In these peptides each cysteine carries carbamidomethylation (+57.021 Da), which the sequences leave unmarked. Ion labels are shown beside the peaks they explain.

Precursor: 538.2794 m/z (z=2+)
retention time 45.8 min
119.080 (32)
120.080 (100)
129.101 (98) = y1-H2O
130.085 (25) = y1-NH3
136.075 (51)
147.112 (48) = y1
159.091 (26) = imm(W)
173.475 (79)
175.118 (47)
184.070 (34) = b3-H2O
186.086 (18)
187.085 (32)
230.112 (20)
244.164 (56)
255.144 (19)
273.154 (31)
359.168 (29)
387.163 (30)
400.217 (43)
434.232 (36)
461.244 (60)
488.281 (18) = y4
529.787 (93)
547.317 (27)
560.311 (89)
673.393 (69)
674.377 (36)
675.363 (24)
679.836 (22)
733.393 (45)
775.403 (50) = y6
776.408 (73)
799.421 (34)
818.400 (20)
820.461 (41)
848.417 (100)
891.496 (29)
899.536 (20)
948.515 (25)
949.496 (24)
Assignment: GSGVTWNNLK
Conf.: 90%
Chemical formula: C47H74N14O15 | Calculated mass: 1074.5458 Da

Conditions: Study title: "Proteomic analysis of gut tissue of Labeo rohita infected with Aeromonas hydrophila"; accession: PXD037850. The sample under study is from Labeo rohita. Experimental condition: material: intestine tissue; treatment: vehicle (PBS injection); time: 48 hours post infection. For digestion, trypsin was used. Mass spectrometer Orbitrap Fusion, fragmentation HCD.